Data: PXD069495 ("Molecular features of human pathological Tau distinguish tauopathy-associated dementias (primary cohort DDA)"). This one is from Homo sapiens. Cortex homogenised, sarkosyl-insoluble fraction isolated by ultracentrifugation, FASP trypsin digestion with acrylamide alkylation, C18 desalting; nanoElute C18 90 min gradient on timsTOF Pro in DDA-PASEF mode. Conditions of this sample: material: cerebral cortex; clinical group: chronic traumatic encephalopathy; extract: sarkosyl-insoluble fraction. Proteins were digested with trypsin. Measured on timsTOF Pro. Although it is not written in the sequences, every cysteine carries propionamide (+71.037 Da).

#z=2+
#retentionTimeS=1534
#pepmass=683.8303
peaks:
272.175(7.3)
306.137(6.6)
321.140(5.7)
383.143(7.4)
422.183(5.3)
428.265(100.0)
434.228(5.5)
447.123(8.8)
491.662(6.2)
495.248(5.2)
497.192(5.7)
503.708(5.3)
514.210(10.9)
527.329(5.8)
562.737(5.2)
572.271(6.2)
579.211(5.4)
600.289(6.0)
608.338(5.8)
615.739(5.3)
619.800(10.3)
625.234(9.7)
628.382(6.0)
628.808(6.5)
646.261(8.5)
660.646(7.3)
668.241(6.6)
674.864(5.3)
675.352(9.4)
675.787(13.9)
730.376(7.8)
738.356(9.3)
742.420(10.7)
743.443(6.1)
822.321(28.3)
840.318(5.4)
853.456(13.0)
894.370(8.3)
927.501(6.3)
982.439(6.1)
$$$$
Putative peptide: [Glu->pyro-Glu]-EPCGGQNTVPGVR
Reliability: 70%
Observed mass: 1365.646 Da
Annotation:
- 383.143: b3
- 428.265: y4
- 514.210: int. PCGGQ
- 527.329: y5
- 619.800: y12-17^2
- 625.234: b6
- 628.382: y6
- 742.420: y7
- 822.321: b8-18
- 840.318: b8
- 853.456: y8-17
- 927.501: y9